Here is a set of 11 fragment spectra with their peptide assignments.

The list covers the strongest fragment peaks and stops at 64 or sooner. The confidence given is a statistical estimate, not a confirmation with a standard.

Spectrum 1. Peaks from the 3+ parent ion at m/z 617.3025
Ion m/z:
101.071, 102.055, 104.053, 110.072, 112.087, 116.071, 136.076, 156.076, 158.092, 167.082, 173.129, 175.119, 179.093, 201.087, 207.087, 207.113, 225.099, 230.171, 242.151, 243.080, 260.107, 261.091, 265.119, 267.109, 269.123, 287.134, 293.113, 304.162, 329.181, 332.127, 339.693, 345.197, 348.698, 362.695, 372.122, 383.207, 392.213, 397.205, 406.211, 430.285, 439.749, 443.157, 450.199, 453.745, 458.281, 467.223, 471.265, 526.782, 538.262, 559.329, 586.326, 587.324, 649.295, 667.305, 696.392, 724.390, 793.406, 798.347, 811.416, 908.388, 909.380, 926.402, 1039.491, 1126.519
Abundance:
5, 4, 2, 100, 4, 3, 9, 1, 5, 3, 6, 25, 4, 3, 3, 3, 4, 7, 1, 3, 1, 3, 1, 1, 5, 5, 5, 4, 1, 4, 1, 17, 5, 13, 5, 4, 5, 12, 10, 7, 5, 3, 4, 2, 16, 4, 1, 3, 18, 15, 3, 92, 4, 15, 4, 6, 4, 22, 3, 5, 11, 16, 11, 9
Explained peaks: 101.071 -> Q immonium, 102.055 -> E immonium, 104.053 -> M immonium, 110.072 -> H immonium, 112.087 -> R-NH3 immonium, 136.076 -> Y immonium, 158.092 -> y1-NH3, 175.119 -> y1, 201.087 -> EA internal, 207.087 -> HS-H2O internal, 225.099 -> HS internal, 230.171 -> cleaved tag, 242.151 -> LQ internal, 243.080 -> ME-H2O internal, 260.107 -> QM internal, 261.091 -> ME internal, 265.119 -> YE-CO internal, 267.109 -> EH internal, 287.134 -> y2-NH3, 293.113 -> YE internal, 304.162 -> y2, 329.181 -> SLQ internal, 332.127 -> MEA internal, 345.197 -> b1, 362.695 -> b4^2, 397.205 -> b5-H2O^2, 406.211 -> b5^2, 430.285 -> a2, 450.199 -> y3-NH3, 453.745 -> b6-H2O^2, 458.281 -> b2, 467.223 -> y3, 526.782 -> b7^2, 538.262 -> y4, 559.329 -> a3, 587.324 -> b3, 649.295 -> y5-H2O, 667.305 -> y5, 696.392 -> a4, 724.390 -> b4, 793.406 -> b5-H2O, 798.347 -> y6, 811.416 -> b5, 908.388 -> y7-H2O, 909.380 -> y7-NH3, 926.402 -> y7, 1039.491 -> y8, 1126.519 -> y9
Rank 1: (+229.16)-DLEHSLQMEAYER
Certainty: high

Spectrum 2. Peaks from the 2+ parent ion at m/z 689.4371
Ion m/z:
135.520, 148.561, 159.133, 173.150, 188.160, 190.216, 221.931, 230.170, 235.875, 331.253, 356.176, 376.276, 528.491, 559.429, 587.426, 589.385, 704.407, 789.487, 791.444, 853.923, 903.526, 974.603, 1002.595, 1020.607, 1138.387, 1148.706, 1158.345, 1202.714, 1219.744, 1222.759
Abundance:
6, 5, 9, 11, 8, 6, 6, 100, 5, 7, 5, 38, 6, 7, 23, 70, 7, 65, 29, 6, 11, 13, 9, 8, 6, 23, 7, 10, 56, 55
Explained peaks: 230.170 -> cleaved tag, 376.276 -> y1, 559.429 -> a1, 587.426 -> b1, 589.385 -> y4, 704.407 -> y5, 789.487 -> b3, 791.444 -> y6, 903.526 -> b5, 974.603 -> a6, 1002.595 -> b6
Rank 1: (+229.16)-K(+229.16)SDGGVK(+229.16)
Certainty: fairly high

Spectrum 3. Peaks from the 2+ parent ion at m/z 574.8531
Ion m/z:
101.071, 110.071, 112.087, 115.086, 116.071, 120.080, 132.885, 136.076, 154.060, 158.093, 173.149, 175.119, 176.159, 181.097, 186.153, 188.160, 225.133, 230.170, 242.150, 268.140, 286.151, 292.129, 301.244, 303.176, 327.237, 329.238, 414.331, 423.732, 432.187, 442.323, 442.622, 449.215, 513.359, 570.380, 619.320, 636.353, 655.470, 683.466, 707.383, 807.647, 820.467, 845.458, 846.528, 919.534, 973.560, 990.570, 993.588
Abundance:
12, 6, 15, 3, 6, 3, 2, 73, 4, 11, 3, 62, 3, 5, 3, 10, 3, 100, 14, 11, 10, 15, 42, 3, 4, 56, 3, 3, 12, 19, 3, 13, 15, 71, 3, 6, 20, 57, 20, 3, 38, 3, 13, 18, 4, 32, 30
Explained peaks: 101.071 -> Q immonium, 112.087 -> R-NH3 immonium, 136.076 -> Y immonium, 158.093 -> y1-NH3, 175.119 -> y1, 230.170 -> cleaved tag, 242.150 -> IAG internal, 286.151 -> y2-NH3, 292.129 -> YQ internal, 301.244 -> a1, 303.176 -> y2, 329.238 -> b1, 414.331 -> a2, 442.323 -> b2, 449.215 -> y3-NH3, 513.359 -> b3, 570.380 -> b4, 619.320 -> y5-NH3, 655.470 -> a5, 683.466 -> b5, 707.383 -> y6, 820.467 -> y7, 846.528 -> b6
Rank 1: (+229.16)-VIAGLYQR
Certainty: high

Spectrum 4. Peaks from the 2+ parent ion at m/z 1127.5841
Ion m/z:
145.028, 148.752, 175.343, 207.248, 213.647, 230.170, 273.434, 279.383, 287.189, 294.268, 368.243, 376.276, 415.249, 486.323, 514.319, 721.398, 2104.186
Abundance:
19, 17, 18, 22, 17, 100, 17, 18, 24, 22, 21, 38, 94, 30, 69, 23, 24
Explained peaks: 230.170 -> cleaved tag, 287.189 -> b1, 376.276 -> y1, 415.249 -> b2, 486.323 -> a3, 514.319 -> b3, 721.398 -> y4
Rank 1: (+229.16)-GQVVENNSVTEFSEEK(+229.16)
Certainty: fairly high

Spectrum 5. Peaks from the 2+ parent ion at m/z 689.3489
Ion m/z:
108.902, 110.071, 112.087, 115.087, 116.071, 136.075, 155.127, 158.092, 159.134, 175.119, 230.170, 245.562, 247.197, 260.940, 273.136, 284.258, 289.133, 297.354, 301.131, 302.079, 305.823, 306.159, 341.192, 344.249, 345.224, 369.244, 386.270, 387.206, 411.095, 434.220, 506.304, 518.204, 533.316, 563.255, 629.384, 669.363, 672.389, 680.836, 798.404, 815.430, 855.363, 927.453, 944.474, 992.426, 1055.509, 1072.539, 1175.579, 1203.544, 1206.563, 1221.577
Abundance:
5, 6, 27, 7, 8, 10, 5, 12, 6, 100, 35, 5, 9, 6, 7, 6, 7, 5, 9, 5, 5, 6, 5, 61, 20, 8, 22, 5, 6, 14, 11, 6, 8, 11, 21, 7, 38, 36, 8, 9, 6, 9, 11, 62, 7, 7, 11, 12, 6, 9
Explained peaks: 110.071 -> H immonium, 112.087 -> R-NH3 immonium, 136.075 -> Y immonium, 158.092 -> y1-NH3, 175.119 -> y1, 230.170 -> cleaved tag, 273.136 -> HY-CO internal, 289.133 -> y2-NH3, 301.131 -> HY internal, 306.159 -> y2, 386.270 -> b1, 434.220 -> y3, 506.304 -> b2-NH3, 563.255 -> y4, 669.363 -> b3-NH3, 680.836 -> precursor-NH3^2, 798.404 -> b4-NH3, 815.430 -> b4, 855.363 -> y6, 927.453 -> b5-NH3, 944.474 -> b5, 992.426 -> y7, 1055.509 -> b6-NH3, 1072.539 -> b6
Rank 1: (+229.16)-RHYEEQMR
Certainty: high

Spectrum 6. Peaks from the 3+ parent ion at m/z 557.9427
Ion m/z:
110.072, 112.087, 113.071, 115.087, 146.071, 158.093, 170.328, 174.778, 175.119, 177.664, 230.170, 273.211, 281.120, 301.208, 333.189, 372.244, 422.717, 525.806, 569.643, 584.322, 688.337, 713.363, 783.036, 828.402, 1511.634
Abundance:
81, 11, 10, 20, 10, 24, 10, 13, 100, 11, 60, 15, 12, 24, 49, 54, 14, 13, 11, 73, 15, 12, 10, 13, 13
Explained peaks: 112.087 -> R-NH3 immonium, 158.093 -> y1-NH3, 175.119 -> y1, 230.170 -> cleaved tag, 273.211 -> a1, 301.208 -> b1, 333.189 -> y3, 372.244 -> b2, 422.717 -> y7^2, 584.322 -> b4, 688.337 -> y6, 713.363 -> b5, 828.402 -> b6
Rank 1: (+229.16)-AAPDEDREPESAR
Certainty: high

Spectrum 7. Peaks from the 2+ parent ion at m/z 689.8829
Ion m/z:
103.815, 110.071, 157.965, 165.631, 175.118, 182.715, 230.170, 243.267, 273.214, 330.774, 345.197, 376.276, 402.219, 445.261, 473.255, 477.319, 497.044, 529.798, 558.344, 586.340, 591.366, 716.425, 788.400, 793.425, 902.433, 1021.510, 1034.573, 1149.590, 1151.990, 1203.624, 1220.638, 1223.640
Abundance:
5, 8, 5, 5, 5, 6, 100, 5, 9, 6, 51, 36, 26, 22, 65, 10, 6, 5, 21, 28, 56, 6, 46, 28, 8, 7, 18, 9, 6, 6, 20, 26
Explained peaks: 230.170 -> cleaved tag, 345.197 -> b1, 376.276 -> y1, 402.219 -> b2, 445.261 -> a3, 473.255 -> b3, 477.319 -> y2, 558.344 -> a4, 586.340 -> b4, 591.366 -> y3, 788.400 -> b6, 793.425 -> y5, 902.433 -> b7, 1034.573 -> y8
Rank 1: (+229.16)-DGAISDNTK(+229.16)
Certainty: high

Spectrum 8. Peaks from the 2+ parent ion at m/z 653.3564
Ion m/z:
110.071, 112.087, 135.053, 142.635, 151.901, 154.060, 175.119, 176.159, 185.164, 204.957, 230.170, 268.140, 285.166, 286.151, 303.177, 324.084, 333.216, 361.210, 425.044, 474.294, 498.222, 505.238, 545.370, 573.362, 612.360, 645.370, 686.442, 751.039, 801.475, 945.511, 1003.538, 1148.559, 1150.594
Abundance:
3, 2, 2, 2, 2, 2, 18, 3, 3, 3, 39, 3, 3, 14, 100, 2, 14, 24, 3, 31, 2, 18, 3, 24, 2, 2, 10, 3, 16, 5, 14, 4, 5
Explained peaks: 112.087 -> R-NH3 immonium, 175.119 -> y1, 230.170 -> cleaved tag, 285.166 -> y2-H2O, 286.151 -> y2-NH3, 303.177 -> y2, 333.216 -> a1, 361.210 -> b1, 474.294 -> b2, 505.238 -> y4, 545.370 -> a3, 573.362 -> b3, 686.442 -> b4, 801.475 -> b5, 945.511 -> y8, 1003.538 -> b7
Rank 1: (+229.16)-MLVLDSDQR
Certainty: high

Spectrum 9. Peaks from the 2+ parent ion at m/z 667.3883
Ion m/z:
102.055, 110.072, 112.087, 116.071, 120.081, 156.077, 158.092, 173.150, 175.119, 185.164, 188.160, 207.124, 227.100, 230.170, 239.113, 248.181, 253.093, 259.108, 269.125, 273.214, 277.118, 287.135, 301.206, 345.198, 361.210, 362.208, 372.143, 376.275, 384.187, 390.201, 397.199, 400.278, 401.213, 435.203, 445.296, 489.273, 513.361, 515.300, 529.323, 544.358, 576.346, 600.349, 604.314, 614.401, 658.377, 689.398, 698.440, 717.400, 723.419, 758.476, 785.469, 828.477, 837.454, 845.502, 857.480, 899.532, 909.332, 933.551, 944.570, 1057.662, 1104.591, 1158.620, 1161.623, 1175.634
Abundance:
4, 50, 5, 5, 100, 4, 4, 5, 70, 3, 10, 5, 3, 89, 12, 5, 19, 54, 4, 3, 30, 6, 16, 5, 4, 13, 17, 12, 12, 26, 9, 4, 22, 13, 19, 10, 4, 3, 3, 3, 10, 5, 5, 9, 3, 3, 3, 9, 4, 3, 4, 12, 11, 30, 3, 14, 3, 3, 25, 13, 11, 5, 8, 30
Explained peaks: 102.055 -> a1, 112.087 -> R-NH3 immonium, 120.081 -> F immonium, 158.092 -> y1-NH3, 175.119 -> y1, 227.100 -> PE internal, 230.170 -> cleaved tag, 259.108 -> b2-H2O, 277.118 -> b2, 287.135 -> y2-NH3, 362.208 -> a3, 384.187 -> y3-NH3, 390.201 -> b3, 401.213 -> y3, 445.296 -> SK(+229.16) internal, 489.273 -> b4, 529.323 -> y7^2, 658.377 -> precursor-H2O^2, 758.476 -> y4, 828.477 -> y5-NH3, 845.502 -> y5, 933.551 -> b6, 944.570 -> y6, 1057.662 -> y7
Rank 1: (+42.01)-SFLVSK(+229.16)PER
Certainty: high

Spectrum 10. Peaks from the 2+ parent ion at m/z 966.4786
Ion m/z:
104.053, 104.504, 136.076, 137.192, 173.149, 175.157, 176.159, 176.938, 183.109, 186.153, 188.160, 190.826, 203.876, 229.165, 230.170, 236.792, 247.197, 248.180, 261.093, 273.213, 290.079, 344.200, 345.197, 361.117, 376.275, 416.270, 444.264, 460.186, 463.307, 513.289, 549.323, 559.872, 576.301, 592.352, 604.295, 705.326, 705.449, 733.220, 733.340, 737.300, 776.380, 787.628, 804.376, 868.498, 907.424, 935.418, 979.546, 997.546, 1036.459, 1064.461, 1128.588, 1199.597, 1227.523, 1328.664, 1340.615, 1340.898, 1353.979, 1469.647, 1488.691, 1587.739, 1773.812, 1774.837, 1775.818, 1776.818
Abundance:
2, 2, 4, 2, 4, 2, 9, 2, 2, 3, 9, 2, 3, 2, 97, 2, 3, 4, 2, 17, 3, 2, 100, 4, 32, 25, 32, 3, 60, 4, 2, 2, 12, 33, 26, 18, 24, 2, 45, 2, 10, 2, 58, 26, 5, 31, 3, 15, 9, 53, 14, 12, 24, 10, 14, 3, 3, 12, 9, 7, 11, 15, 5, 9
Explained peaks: 104.053 -> M immonium, 136.076 -> Y immonium, 230.170 -> cleaved tag, 261.093 -> ME internal, 290.079 -> C(+57.02)E internal, 345.197 -> b1, 361.117 -> C(+57.02)EA internal, 376.275 -> y1, 416.270 -> a2, 444.264 -> b2, 460.186 -> VC(+57.02)EA internal, 463.307 -> y2, 576.301 -> a3, 592.352 -> y3, 604.295 -> b3, 733.340 -> b4, 776.380 -> a5, 804.376 -> b5, 868.498 -> y5, 907.424 -> a6, 935.418 -> b6, 997.546 -> y6, 1036.459 -> a7, 1064.461 -> b7, 1128.588 -> y7, 1227.523 -> b8, 1328.664 -> y9, 1340.615 -> b9, 1469.647 -> b10, 1488.691 -> y10
Rank 1: (+229.16)-DVC(+57.02)EAMEYLESK(+229.16)
Certainty: high

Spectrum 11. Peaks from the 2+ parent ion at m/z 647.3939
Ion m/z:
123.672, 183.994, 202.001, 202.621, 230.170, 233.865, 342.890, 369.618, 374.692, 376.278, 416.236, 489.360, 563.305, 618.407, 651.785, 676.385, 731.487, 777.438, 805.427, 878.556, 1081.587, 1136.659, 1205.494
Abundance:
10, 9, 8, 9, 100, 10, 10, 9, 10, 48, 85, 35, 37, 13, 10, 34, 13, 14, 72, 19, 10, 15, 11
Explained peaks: 230.170 -> cleaved tag, 376.278 -> y1, 416.236 -> b2, 489.360 -> y2, 563.305 -> b3, 618.407 -> y3, 676.385 -> b4, 731.487 -> y4, 777.438 -> a5, 805.427 -> b5, 878.556 -> y5
Rank 1: (+229.16)-ADFLEIK(+229.16)
Certainty: high

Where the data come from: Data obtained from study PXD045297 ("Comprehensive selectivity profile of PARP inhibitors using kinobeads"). Sample source (organism): Homo sapiens. Digestion enzyme: trypsin.